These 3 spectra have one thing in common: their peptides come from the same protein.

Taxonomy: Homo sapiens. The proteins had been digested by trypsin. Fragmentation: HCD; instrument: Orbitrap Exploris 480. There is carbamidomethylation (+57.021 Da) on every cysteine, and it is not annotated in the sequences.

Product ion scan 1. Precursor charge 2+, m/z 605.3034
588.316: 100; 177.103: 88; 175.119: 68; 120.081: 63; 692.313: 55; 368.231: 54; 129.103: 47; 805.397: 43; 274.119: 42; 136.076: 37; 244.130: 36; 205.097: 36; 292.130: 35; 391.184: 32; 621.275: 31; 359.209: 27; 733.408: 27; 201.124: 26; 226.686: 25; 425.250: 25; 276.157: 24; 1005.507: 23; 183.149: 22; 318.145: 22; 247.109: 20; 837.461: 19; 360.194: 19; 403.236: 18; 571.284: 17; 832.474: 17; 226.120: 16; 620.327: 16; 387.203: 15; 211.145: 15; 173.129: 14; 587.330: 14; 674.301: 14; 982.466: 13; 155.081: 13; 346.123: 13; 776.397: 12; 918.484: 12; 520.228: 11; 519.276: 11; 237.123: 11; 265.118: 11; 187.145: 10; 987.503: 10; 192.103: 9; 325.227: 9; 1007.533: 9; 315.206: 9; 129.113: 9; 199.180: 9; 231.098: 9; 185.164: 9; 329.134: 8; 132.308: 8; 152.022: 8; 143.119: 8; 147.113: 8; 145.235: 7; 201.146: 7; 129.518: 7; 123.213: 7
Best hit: GFSLLATEDKE, firm, 99%
Annotation:
Imm-F	120.081
a2	177.103
b2	205.097
b3-18	274.119
y2	276.157
b3	292.130
b4-18	387.203
y3	391.184
y4	520.228
y5	621.275
y6-18	674.301
y6	692.313
y7	805.397
y8	918.484
y9-18	987.503
y9	1005.507

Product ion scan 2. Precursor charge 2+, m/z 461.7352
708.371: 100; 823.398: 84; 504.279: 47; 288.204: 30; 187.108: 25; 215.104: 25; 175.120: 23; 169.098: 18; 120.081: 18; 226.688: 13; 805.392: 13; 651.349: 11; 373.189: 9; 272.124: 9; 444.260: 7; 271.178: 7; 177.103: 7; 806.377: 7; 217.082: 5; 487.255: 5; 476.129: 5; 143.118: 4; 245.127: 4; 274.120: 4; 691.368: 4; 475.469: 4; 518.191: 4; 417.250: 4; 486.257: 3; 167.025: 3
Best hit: VDGFSELR, firm, 99%
Annotation:
Imm-F	120.081
y1	175.120
a2	187.108
b2	215.104
int(SE)	217.082
y2-17	271.178
b3	272.124
y2	288.204
y3	417.250
y4-17	487.255
y4	504.279
y5	651.349
y6	708.371
y7-18	805.392
y7-17	806.377
y7	823.398

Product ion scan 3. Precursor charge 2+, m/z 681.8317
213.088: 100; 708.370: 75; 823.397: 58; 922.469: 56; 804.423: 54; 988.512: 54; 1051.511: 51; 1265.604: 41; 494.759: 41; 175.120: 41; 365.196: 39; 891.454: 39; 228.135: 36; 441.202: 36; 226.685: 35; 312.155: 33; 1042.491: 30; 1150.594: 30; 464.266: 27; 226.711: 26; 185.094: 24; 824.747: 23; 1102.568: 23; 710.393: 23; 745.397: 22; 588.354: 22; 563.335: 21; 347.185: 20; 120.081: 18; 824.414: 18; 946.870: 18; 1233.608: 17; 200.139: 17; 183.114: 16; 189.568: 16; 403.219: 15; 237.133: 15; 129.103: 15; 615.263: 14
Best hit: PDVEVDGFSELR, firm, 99%
Annotation:
Imm-F	120.081
y1	175.120
a2	185.094
b2	213.088
b3	312.155
b4	441.202
y6	708.370
y7	823.397
y8	922.469
y9	1051.511
y11	1265.604

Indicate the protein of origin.
Poly [ADP-ribose] polymerase 1 (PARP1, P09874).

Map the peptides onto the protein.
PDVEVDGFSELR (67-78), VDGFSELR (71-78), GFSLLATEDKE (183-193).

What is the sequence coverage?
Residues covered: 23; residues in the protein: 1014; coverage: 2%.